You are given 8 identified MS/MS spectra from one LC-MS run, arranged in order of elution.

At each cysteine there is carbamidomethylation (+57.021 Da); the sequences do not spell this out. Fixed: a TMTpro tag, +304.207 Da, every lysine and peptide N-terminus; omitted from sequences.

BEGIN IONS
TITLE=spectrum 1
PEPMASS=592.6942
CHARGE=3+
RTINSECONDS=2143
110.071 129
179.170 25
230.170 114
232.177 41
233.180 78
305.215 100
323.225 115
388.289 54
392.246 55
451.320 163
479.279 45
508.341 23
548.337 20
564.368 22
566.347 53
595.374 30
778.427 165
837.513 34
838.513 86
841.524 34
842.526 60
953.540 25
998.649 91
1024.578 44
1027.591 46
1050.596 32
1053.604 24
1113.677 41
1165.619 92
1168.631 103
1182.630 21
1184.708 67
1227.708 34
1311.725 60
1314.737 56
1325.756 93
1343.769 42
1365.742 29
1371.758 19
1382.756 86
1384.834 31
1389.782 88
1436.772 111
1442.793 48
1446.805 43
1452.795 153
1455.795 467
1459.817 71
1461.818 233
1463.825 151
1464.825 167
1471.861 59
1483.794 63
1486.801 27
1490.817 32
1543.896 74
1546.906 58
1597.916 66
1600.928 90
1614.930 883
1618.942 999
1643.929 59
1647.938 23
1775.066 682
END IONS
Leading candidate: SSLADKDK (prob. 90%)
Molecular formula: C59[13C]21H137N13[15N]6O24
Mass error: -0.2 ppm
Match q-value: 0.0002
Peak annotations: [(778.427, "b5"), (451.320, "y1"), (305.215, "intact tag"), (1325.756, "b7"), (998.649, "y3"), (1184.708, "y5"), (392.246, "b1"), (566.347, "y2"), (479.279, "b2"), (1113.677, "y4"), (1384.834, "y7"), (564.368, "a3"), (548.337, "y2-H2O")]

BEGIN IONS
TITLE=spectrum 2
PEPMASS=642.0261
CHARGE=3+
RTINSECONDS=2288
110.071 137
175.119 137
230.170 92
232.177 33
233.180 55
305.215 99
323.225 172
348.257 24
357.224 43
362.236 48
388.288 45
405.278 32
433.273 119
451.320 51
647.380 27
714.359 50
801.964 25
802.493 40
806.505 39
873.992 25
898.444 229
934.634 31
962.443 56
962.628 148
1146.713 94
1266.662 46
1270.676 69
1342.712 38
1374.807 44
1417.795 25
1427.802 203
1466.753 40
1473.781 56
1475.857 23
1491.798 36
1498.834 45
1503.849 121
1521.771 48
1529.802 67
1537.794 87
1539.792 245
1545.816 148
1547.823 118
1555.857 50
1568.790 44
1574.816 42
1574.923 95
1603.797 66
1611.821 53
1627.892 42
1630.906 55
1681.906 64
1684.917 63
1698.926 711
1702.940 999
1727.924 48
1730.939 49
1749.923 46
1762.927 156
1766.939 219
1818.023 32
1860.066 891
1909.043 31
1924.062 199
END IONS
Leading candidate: GAPKPSPMEVM(+15.99)R (prob. 95%)
Molecular formula: C71[13C]14H144N18[15N]4O23S2
Mass error: -0.1 ppm
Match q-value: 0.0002
Peak annotations: [(898.444, "y8-CH4SO"), (1427.802, "y10-CH4SO"), (1924.062, "precursor"), (962.628, "b4"), (1545.816, "y11-NH3"), (175.119, "y1"), (1503.849, "b9"), (433.273, "b2"), (305.215, "intact tag"), (1146.713, "b6"), (962.443, "y8"), (1473.781, "y10-H2O"), (714.359, "y6-CH4SO"), (362.236, "b1"), (1498.834, "y11-CH4SO"), (1374.807, "b8"), (357.224, "y3-CH4SO"), (1491.798, "y10"), (405.278, "a2"), (934.634, "a4"), (801.964, "b10++"), (1475.857, "a9")]

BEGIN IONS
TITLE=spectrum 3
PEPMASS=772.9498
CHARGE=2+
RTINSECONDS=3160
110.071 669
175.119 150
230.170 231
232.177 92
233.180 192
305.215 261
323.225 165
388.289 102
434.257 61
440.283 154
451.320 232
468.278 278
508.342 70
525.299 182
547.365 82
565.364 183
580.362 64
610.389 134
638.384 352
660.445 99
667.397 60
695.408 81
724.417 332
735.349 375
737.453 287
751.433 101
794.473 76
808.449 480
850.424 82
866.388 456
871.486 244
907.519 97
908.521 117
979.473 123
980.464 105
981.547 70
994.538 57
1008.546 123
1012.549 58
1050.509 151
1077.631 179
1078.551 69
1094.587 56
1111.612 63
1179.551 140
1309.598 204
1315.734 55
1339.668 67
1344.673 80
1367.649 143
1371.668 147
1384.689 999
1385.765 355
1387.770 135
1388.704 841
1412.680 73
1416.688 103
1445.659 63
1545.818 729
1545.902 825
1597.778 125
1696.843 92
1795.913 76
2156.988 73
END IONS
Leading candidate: YGLVGGEGGK (prob. 99%)
Molecular formula: C57[13C]14H115N13[15N]4O20
Mass error: -0.3 ppm
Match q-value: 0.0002
Peak annotations: [(808.449, "y6"), (638.384, "b3"), (737.453, "b4"), (468.278, "b1"), (305.215, "intact tag"), (451.320, "y1"), (565.364, "y3"), (525.299, "b2"), (1077.631, "y9"), (440.283, "a1"), (610.389, "a3"), (751.433, "y5"), (907.519, "y7"), (794.473, "b5"), (508.342, "y2"), (1094.587, "b9")]

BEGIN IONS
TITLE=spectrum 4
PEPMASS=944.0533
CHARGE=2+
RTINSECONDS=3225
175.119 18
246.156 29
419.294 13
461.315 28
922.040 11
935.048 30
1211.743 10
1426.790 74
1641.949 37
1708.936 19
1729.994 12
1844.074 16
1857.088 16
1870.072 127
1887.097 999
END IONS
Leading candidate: RPAVVSPLSLSTEAR (prob. 90%)
Molecular formula: C76[13C]7H144N22[15N]2O25
Mass error: +0.6 ppm
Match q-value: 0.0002
Peak annotations: [(1887.097, "precursor"), (1426.790, "y14"), (1641.949, "b13"), (935.048, "precursor-H2O++"), (246.156, "y2"), (461.315, "b1"), (175.119, "y1"), (1211.743, "b9")]

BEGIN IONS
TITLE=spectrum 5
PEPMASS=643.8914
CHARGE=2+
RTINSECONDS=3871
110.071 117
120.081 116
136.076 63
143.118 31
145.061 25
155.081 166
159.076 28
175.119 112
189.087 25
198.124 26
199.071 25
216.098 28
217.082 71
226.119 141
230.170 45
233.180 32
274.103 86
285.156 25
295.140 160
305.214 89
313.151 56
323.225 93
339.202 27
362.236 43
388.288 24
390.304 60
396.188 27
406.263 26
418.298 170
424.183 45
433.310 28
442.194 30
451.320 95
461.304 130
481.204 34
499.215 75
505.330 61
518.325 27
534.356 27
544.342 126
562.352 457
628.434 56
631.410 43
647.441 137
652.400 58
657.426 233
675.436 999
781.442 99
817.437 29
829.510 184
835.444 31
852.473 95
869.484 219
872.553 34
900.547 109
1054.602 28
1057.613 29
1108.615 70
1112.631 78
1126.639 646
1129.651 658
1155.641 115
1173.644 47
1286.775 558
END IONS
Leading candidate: LPLQNLER (prob. 85%)
Molecular formula: C51[13C]7H100N14[15N]2O16
Mass error: +0.3 ppm
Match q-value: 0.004
Peak annotations: [(1286.775, "precursor"), (869.484, "y7"), (418.298, "b1"), (175.119, "y1"), (852.473, "y7-NH3"), (305.214, "intact tag"), (390.304, "a1"), (628.434, "b3")]

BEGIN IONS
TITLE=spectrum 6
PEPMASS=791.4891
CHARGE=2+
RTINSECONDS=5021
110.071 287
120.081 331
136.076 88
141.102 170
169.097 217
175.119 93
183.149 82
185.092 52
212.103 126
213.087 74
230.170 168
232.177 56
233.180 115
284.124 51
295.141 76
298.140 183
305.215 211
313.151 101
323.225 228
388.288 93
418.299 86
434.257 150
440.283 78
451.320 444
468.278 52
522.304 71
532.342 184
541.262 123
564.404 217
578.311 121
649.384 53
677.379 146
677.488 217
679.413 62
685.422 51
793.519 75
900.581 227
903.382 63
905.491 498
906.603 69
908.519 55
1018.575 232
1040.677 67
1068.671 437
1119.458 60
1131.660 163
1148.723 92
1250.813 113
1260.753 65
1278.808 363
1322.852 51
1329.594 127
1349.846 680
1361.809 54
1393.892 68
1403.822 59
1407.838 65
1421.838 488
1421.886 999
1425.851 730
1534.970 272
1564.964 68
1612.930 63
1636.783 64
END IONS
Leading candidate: EGSVLDILK (prob. 99%)
Molecular formula: C59[13C]14H126N12[15N]4O21
Mass error: +0.1 ppm
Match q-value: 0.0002
Peak annotations: [(905.491, "b6"), (451.320, "y1"), (1018.575, "b7"), (677.488, "y3"), (564.404, "y2"), (305.215, "intact tag"), (1131.660, "b8"), (434.257, "b1"), (677.379, "b4"), (578.311, "b3"), (1148.723, "y8"), (649.384, "a4")]
Apparently also in the isolation window: INFQTPGMLSHPPIPITDMAEHMER, 4+, precursor 792.40. Ions: y1 175.119, b2 532.342, b3 679.413, y7 903.382, b5 908.519, y9 1119.458, y11 1329.594, y14 1636.783

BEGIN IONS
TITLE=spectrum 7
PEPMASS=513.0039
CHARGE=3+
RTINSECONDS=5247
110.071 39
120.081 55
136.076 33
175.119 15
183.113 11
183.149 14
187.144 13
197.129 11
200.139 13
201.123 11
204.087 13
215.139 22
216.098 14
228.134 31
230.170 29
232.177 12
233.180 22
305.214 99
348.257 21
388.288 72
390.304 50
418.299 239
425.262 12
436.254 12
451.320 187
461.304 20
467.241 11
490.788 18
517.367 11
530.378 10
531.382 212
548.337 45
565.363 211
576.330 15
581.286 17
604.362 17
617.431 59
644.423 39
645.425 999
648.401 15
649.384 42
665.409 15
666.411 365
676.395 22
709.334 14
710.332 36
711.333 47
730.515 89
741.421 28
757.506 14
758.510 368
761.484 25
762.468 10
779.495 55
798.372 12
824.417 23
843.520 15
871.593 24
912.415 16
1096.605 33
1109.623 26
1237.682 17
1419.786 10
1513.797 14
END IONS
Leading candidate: ILNILTNK (prob. 99%)
Molecular formula: C58[13C]14H127N13[15N]4O18
Mass error: +0.2 ppm
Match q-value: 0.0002
Peak annotations: [(645.425, "b3"), (758.510, "b4"), (666.411, "y3"), (418.299, "b1"), (531.382, "b2"), (565.363, "y2"), (451.320, "y1"), (305.214, "intact tag"), (730.515, "a4"), (617.431, "a3"), (779.495, "y4"), (390.304, "a1"), (548.337, "y2-NH3"), (649.384, "y3-NH3"), (228.134, "int(LN)"), (761.484, "y4-H2O"), (871.593, "b5"), (215.139, "int(LT)"), (648.401, "y3-H2O"), (216.098, "int(TN)"), (187.144, "int(LT-CO)"), (200.139, "int(LN-CO)"), (197.129, "int(LT-H2O)"), (762.468, "y4-NH3")]

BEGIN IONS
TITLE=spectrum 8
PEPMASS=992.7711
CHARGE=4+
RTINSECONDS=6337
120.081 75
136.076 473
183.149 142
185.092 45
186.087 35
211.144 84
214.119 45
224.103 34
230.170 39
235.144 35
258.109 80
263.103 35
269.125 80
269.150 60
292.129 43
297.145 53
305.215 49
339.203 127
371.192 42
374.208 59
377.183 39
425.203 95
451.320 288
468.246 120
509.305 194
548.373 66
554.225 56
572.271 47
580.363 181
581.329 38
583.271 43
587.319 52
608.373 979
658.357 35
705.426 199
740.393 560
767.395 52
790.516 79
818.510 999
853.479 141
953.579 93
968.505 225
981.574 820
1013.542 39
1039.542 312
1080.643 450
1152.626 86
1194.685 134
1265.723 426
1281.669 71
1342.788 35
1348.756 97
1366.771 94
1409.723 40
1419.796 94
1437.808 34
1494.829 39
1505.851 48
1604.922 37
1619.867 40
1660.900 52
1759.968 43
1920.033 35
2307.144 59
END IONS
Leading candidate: GFVPLYVNATAGTTVYGAFDPIQEIADICEK (prob. 99%)
Molecular formula: C169[13C]14H281N37[15N]4O54S
Mass error: -0.5 ppm
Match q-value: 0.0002
Peak annotations: [(818.510, "b5"), (608.373, "b3"), (981.574, "b6"), (740.393, "y3"), (136.076, "Y immonium"), (1080.643, "b7"), (1265.723, "b9"), (1039.542, "y6"), (451.320, "y1"), (968.505, "y5"), (705.426, "b4"), (509.305, "b2"), (580.363, "y2"), (183.149, "int(PL-CO)"), (853.479, "y4"), (1194.685, "b8"), (339.203, "int(PIQ)"), (468.246, "int(PIQE)"), (1348.756, "b10-H2O"), (1366.771, "b10"), (1419.796, "b11-H2O"), (953.579, "a6"), (1152.626, "y7"), (211.144, "int(PL)"), (258.109, "int(QE)"), (790.516, "a5"), (120.081, "F immonium"), (1281.669, "y8"), (374.208, "int(PLY)"), (587.319, "int(PLYVN)"), (305.215, "intact tag"), (214.119, "int(VN)"), (292.129, "int(YGA)"), (371.192, "int(IQE)"), (1409.723, "y9"), (1619.867, "y11"), (1494.829, "b12"), (377.183, "int(YVN)"), (581.329, "int(PIQEI)"), (263.103, "int(FD)"), (658.357, "int(PLYVNA)"), (186.087, "int(NA)"), (1437.808, "b11")]

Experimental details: Species of origin: Rattus norvegicus. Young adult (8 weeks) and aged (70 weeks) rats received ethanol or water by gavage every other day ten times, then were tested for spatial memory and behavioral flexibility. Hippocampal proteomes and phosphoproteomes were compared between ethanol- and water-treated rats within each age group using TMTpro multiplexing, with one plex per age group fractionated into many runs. Sample conditions: material: hippocampus; time: aged (70 weeks old at start); tmt mix: ethanol gavage and water gavage rats; fraction: 8. Peptides were generated by digestion with trypsin. The peptides were measured on Q Exactive HF.